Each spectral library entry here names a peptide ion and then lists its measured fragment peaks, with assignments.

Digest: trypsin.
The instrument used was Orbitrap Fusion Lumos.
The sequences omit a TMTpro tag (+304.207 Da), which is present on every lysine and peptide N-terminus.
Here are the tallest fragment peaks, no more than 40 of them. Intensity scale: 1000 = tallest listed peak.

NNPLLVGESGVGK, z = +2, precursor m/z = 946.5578
```
226.818 [651]
226.834 [93]
230.170 [151]
305.214 [111] = cleaved tag
419.256 [347] = b1
451.319 [175] = y1
505.305 [100] = a2
508.340 [505] = y2
533.300 [641] = b2
607.410 [124] = y3
630.353 [128] = b3
664.431 [197] = y4
715.441 [176] = a4
726.411 [56] = b4-NH3
743.436 [606] = b4
751.462 [321] = y5
828.527 [119] = a5
833.437 [68]
856.520 [782] = b5
880.503 [61] = y6
919.518 [89] = y7-H2O
937.527 [1000] = y7
938.043 [302] = parent-NH3++
955.589 [590] = b6
1012.615 [122] = b7
1036.593 [603] = y8
1141.656 [123] = b8
1149.680 [331] = y9
1228.673 [67] = b9
1285.701 [62] = b10
1359.816 [387] = y11
1384.782 [104] = b11
1441.793 [63] = b12
1473.844 [62] = y12
1662.940 [70]
1719.974 [74]
1730.955 [193]
1732.974 [142]
1734.980 [230]
1736.986 [546]
```
Confidence in the match: almost certain

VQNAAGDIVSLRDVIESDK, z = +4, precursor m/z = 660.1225
```
186.087 [87] = NA internal
226.822 [1000]
266.675 [145]
300.130 [450]
305.215 [104] = cleaved tag
323.696 [536]
359.215 [370]
371.203 [107] = RDV internal
394.735 [92]
399.198 [435]
404.283 [421] = b1
451.320 [793] = y1
512.281 [159]
532.341 [469] = b2
550.387 [212]
566.347 [114] = y2
571.318 [63]
621.424 [111]
646.385 [605] = b3
653.380 [252] = y3
717.421 [225] = b4
733.413 [270] = y10++
736.454 [149]
737.455 [156]
782.423 [120] = y4
782.946 [416] = y11++
788.461 [74] = b5
807.488 [114]
808.496 [156]
822.454 [239] = b13++
839.488 [156] = y12++
871.988 [143] = b14++
897.000 [104] = y13++
920.572 [69]
921.575 [115]
925.510 [339] = y14++
960.506 [338] = b7
961.027 [162] = y15++
961.522 [234] = y15++ 13C
993.059 [74] = b16++
```
Confidence in the match: almost certain

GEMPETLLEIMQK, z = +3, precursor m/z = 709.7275
```
215.139 [58] = TL internal
226.817 [81]
227.103 [42] = PE internal
243.133 [120] = LE internal
305.213 [48] = cleaved tag
310.139 [338] = PET-H2O internal
328.149 [93] = PET internal
356.218 [50] = LLE internal
360.191 [55]
388.289 [49]
424.711 [96]
451.320 [583] = y1
452.232 [53]
461.236 [65]
466.229 [525]
475.234 [339]
491.279 [129] = b2
492.137 [53]
508.774 [58]
522.771 [465]
531.776 [75]
561.369 [75] = y2-H2O
562.352 [167] = y2-NH3
579.378 [426] = y2
594.326 [41] = a3
621.316 [60]
622.319 [1000] = b3
672.367 [66]
743.404 [38]
823.503 [160] = y4
848.413 [277] = b5
905.434 [49]
931.451 [474] = b6-H2O
949.461 [400] = b6
952.545 [109] = y5
1044.533 [71] = b7-H2O
1045.076 [51]
1062.545 [261] = b7
1175.633 [54] = b8
1304.673 [99] = b9
```
Confidence in the match: almost certain

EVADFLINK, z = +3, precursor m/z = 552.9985
```
120.080 [305] = F immonium
221.085 [99]
226.816 [628]
226.832 [184]
227.040 [87]
239.095 [286]
240.095 [166]
241.091 [89]
285.010 [94]
299.060 [306]
301.058 [84]
305.215 [146] = cleaved tag
355.069 [348]
356.070 [631]
360.028 [137]
370.121 [67]
418.299 [115]
434.257 [93] = b1
451.319 [358] = y1
533.326 [168] = b2
534.968 [77]
548.336 [122] = y2-NH3
551.314 [100]
565.363 [542] = y2
604.366 [104] = b3
630.380 [108]
664.401 [198]
678.445 [200] = y3
719.388 [1000] = b4
745.520 [86]
809.977 [84]
838.466 [80] = a5
866.458 [511] = b5
891.512 [158]
892.511 [305]
979.542 [148] = b6
1104.211 [68]
1107.277 [62]
1155.812 [82]
1293.552 [63]
```
Confidence in the match: almost certain

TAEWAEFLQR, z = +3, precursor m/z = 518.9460
```
120.080 [20] = F immonium
149.045 [109]
159.091 [145] = W immonium
167.055 [188]
175.119 [36] = y1
187.086 [19]
221.084 [45]
223.063 [44]
225.042 [51]
226.813 [65]
226.828 [115]
239.094 [111]
281.050 [156]
285.009 [20]
286.150 [25] = y2-NH3
299.061 [1000]
303.177 [45] = y2
326.966 [29]
341.016 [43]
344.975 [292]
355.069 [108]
359.028 [245]
406.262 [88] = b1
415.036 [231]
416.260 [51] = y3
420.241 [22]
429.088 [39]
477.299 [77] = b2
563.328 [130] = y4
578.347 [35] = a3
606.341 [265] = b3
663.364 [17]
674.359 [20] = y5-H2O
675.360 [30]
692.370 [118] = y5
734.400 [17]
745.393 [19] = y6-H2O
763.406 [84] = y6
792.422 [42] = b4
949.493 [21] = y7
```
Confidence in the match: almost certain